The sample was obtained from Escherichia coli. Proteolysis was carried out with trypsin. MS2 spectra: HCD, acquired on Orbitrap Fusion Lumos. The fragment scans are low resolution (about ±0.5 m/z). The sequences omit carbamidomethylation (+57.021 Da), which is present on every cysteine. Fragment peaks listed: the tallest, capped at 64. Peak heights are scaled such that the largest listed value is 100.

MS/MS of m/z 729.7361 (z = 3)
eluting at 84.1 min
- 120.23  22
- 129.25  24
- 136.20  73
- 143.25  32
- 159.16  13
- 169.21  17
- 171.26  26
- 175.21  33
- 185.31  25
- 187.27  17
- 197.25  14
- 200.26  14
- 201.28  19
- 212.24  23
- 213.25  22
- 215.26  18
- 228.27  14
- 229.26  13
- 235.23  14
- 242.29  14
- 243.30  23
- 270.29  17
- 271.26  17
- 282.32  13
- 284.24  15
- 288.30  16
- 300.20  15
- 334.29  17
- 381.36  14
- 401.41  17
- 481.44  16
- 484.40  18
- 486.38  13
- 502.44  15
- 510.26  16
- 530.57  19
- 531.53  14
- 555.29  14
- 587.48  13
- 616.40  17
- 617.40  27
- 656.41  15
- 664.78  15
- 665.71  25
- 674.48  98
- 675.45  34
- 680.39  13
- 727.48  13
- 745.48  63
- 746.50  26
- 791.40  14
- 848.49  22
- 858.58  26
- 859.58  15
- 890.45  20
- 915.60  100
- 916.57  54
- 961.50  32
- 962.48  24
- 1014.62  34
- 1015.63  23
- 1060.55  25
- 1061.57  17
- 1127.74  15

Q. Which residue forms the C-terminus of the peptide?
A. Residue: arginine (R).

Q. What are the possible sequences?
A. {"AVYACDPALVLVGLAGSELIR": "99%"}

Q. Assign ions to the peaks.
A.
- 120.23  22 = unknown
- 129.25  24 = unknown
- 136.20  73 = Imm-Y
- 143.25  32 = a_2
- 159.16  13 = unknown
- 169.21  17 = unknown
- 171.26  26 = b_2
- 175.21  33 = y_1
- 185.31  25 = unknown
- 187.27  17 = unknown
- 197.25  14 = unknown
- 200.26  14 = unknown
- 201.28  19 = y_3(2+)
- 212.24  23 = unknown
- 213.25  22 = unknown
- 215.26  18 = unknown
- 228.27  14 = unknown
- 229.26  13 = unknown
- 235.23  14 = unknown
- 242.29  14 = unknown
- 243.30  23 = unknown
- 270.29  17 = y_2-H2O
- 271.26  17 = unknown
- 282.32  13 = unknown
- 284.24  15 = unknown
- 288.30  16 = y_2
- 300.20  15 = unknown
- 334.29  17 = b_3
- 381.36  14 = unknown
- 401.41  17 = y_3
- 481.44  16 = unknown
- 484.40  18 = unknown
- 486.38  13 = unknown
- 502.44  15 = unknown
- 510.26  16 = unknown
- 530.57  19 = unknown
- 531.53  14 = unknown
- 555.29  14 = unknown
- 587.48  13 = b_11(2+)
- 616.40  17 = unknown
- 617.40  27 = y_5
- 656.41  15 = y_6-H2O or b_13-H2O(2+)
- 664.78  15 = unknown
- 665.71  25 = b_13(2+)
- 674.48  98 = y_6
- 675.45  34 = y_6+i
- 680.39  13 = b_6
- 727.48  13 = y_7-H2O
- 745.48  63 = y_7
- 746.50  26 = y_7+i
- 791.40  14 = unknown
- 848.49  22 = b_8
- 858.58  26 = y_8
- 859.58  15 = y_8+i
- 890.45  20 = unknown
- 915.60  100 = y_9
- 916.57  54 = y_9+i
- 961.50  32 = b_9
- 962.48  24 = b_9+i
- 1014.62  34 = y_10
- 1015.63  23 = y_10+i
- 1060.55  25 = b_10
- 1061.57  17 = b_10+i
- 1127.74  15 = y_11

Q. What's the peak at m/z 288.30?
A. Peak m/z 288.30 -> y_2: the last 2 residues (IR), charge 1+.